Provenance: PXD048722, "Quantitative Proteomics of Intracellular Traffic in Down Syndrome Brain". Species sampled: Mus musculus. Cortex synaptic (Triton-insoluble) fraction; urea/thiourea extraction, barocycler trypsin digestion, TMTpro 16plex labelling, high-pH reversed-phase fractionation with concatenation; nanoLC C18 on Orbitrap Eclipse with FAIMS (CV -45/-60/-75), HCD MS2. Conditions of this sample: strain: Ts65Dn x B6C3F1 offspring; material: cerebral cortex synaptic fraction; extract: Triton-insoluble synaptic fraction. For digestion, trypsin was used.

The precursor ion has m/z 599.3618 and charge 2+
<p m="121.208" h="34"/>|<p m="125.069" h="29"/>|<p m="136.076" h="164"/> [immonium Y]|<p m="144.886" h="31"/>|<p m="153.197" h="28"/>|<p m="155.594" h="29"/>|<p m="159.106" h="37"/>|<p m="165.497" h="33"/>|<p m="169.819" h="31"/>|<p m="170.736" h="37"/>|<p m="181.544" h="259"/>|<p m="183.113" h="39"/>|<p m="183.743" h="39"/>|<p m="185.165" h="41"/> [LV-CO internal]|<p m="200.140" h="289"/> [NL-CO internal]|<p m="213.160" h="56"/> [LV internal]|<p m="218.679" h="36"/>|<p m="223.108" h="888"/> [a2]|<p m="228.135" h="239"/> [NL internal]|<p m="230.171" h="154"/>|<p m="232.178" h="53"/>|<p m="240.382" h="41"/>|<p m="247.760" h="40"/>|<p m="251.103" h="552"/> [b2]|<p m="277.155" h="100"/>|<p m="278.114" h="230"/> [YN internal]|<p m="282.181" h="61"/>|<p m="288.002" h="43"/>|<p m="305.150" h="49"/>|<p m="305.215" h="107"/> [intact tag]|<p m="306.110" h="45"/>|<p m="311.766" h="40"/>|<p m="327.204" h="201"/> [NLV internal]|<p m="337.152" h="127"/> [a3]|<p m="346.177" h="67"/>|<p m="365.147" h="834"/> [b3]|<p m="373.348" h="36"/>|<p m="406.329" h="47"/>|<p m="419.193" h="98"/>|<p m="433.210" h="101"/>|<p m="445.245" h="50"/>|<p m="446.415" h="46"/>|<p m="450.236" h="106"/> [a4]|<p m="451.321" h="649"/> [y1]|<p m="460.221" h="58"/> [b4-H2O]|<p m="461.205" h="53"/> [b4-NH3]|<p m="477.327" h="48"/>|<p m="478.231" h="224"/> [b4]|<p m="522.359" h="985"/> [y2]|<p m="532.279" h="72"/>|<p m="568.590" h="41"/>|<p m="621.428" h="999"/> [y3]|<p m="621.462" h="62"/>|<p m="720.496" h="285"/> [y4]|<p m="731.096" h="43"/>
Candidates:
* SYNLVVAK(tmtpro), probability 99%
Modified residues: a TMTpro tag on K8
Bond coverage: 6 of 7
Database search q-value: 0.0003
Protein match: Band 4.1-like protein 2 (Epb41l2, O70318)
Position in protein: 86-93
Organism: Mus musculus
Neutral mass: 1196.709 Da